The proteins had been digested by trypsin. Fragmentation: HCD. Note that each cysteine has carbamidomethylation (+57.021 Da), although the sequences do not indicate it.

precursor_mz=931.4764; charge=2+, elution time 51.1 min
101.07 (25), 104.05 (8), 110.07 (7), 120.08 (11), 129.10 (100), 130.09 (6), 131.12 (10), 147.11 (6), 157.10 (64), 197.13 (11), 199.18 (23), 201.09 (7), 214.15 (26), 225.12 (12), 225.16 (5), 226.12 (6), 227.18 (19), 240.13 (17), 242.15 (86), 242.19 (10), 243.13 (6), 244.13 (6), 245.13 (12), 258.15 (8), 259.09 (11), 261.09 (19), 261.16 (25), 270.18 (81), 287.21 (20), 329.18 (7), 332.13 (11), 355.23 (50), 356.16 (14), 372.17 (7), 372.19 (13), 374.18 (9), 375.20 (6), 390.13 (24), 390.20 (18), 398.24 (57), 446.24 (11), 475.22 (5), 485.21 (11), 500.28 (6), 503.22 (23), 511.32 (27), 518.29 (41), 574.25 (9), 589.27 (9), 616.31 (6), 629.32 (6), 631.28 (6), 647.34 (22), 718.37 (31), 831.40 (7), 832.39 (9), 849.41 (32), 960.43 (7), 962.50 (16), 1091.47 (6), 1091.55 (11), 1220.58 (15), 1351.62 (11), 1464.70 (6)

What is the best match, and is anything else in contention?
[+43.0058]-LIQLMEEIMAEKENK
Confidence: firm, 99%

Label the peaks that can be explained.
- 147.11: y1
- 261.16: y2
- 390.20: y3
- 518.29: y4
- 647.34: y5
- 718.37: y6
- 849.41: y7
- 962.50: y8
- 1091.55: y9
- 1220.58: y10
- 1351.62: y11
- 1464.70: y12
- 157.10: b1
- 270.18: b2
- 398.24: b3
- 511.32: b4
- 130.09: y1-NH3
- 244.13: y2-NH3
- 372.19: y3-H2O
- 500.28: y4-H2O
- 629.32: y5-H2O
- 831.40: y7-H2O
- 832.39: y7-NH3
- 129.10: a1
- 242.19: a2
- 201.09: int(AE)
- 214.15: int(IQ-CO)
- 225.12: int(EI-H2O)
- 240.13: int(EK-H2O)
- 242.15: int(IQ)
- 243.13: int(EI)
- 245.13: int(LM)
- 258.15: int(EK)
- 259.09: int(EE)
- 261.09: int(ME)
- 329.18: int(AEK)
- 332.13: int(MAE)
- 355.23: int(IQL)
- 356.16: int(LME-H2O)
- 374.18: int(LME)
- 390.13: int(MEE)
- 503.22: int(LMEE)
- 101.07: imm. Q
- 104.05: imm. M

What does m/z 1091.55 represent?
m/z: 1091.55 | Ion: y9 | Description: the last 9 residues (EIMAEKENK), charge 1+

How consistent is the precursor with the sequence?
Calc. m/z 931.4735, error +3.1 ppm.